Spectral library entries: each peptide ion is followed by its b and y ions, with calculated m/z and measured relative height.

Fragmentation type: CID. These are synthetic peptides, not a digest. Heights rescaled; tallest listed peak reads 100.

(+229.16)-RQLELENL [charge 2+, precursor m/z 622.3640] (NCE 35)
246.145: I = 2 (y2)
378.732: I = 15 (b4++)
386.271: I = 3 (b1)
435.274: I = 8 (b5++)
499.795: I = 29 (b6++)
514.330: I = 2 (b2)
556.817: I = 100 (b7++)
627.414: I = 2 (b3)
756.457: I = 8 (b4)
869.541: I = 6 (b5)
998.583: I = 8 (b6)
1112.626: I = 1 (b7)

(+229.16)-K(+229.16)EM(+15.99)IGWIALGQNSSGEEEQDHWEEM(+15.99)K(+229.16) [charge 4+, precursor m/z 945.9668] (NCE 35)
376.276: I = 8 (y1)
488.799: I = 4 (b4++)
517.309: I = 8 (b5++)
552.771: I = 12 (y6++)
578.921: I = 25 (y11+++)
587.428: I = 8 (b1)
610.349: I = 46 (b6++)
652.354: I = 21 (y3)
666.891: I = 79 (b7++)
674.314: I = 4 (y8++)
702.410: I = 75 (b8++)
716.471: I = 4 (b2)
738.835: I = 12 (y9++)
755.657: I = 17 (y17+++)
758.952: I = 88 (b9++)
781.396: I = 21 (y4)
787.462: I = 29 (b10++)
793.352: I = 8 (y18+++)
803.356: I = 17 (y10++)
817.031: I = 4 (y19+++)
851.492: I = 29 (b11++)
867.878: I = 8 (y11++)
896.388: I = 12 (y12++)
908.513: I = 29 (b12++)
916.752: I = 12 (y21+++)
952.029: I = 4 (b13++)
967.476: I = 21 (y5)
976.590: I = 4 (b4)
983.420: I = 25 (y14++)
995.545: I = 8 (b14++)
1000.824: I = 21 (b22+++)
1022.465: I = 4 (y24+++)
1033.612: I = 4 (b5)
1040.442: I = 33 (y15++)
1043.838: I = 17 (b23+++)
1065.480: I = 4 (y25+++)
1086.852: I = 17 (b24+++)
1088.577: I = 12 (b16++)
1104.535: I = 17 (y6)
1132.982: I = 100 (y17++)
1135.864: I = 4 (b25+++)
1153.099: I = 17 (b17++)
1189.524: I = 17 (y18++)
1217.620: I = 17 (b18++)
1219.691: I = 12 (b6)
1225.042: I = 29 (y19++)
1281.649: I = 12 (b19++)
1332.775: I = 4 (b7)
1339.163: I = 21 (b20++)
1374.624: I = 4 (y21++)
1403.135: I = 8 (y22++)
1403.812: I = 4 (b8)
1516.896: I = 4 (b9)
1533.195: I = 4 (y24++)

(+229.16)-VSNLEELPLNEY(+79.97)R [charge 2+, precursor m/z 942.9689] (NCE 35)
329.239: I = 11 (b1)
416.271: I = 3 (b2)
418.149: I = 14 (y2)
530.314: I = 15 (b3)
547.191: I = 3 (y3)
557.252: I = 2 (y8++)
643.398: I = 16 (b4)
661.234: I = 11 (y4)
678.316: I = 4 (y10++)
735.337: I = 2 (y11++)
772.440: I = 29 (b5)
774.318: I = 8 (y5)
778.853: I = 4 (y12++)
871.371: I = 100 (y6)
901.483: I = 81 (b6)
984.455: I = 34 (y7)
1014.567: I = 75 (b7)
1111.620: I = 3 (b8)
1113.498: I = 7 (y8)
1224.704: I = 19 (b9)
1242.540: I = 7 (y9)
1338.747: I = 7 (b10)
1355.624: I = 10 (y10)
1467.789: I = 14 (b11)
1469.667: I = 9 (y11)
1556.699: I = 18 (y12)
1710.819: I = 7 (b12)

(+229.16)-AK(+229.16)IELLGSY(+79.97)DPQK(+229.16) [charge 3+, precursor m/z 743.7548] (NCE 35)
301.207: I = 3 (b1)
329.736: I = 2 (b2++)
376.276: I = 25 (y1)
386.278: I = 3 (b3++)
450.800: I = 23 (b4++)
504.334: I = 2 (y2)
507.342: I = 17 (b5++)
523.742: I = 21 (y6++)
552.252: I = 1 (y7++)
563.884: I = 27 (b6++)
592.394: I = 14 (b7++)
601.387: I = 68 (y3)
608.794: I = 2 (y8++)
635.910: I = 5 (b8++)
658.465: I = 3 (b2)
665.336: I = 5 (y9++)
716.414: I = 8 (y4)
729.858: I = 2 (y10++)
757.425: I = 3 (b9++)
771.549: I = 5 (b3)
814.939: I = 100 (b10++)
863.465: I = 1 (b11++)
900.592: I = 3 (b4)
927.494: I = 5 (b12++)
959.444: I = 2 (y5)
1013.676: I = 10 (b5)
1046.476: I = 3 (y6)
1103.497: I = 10 (y7)
1126.760: I = 4 (b6)
1183.781: I = 1 (b7)
1216.581: I = 2 (y8)
1329.665: I = 23 (y9)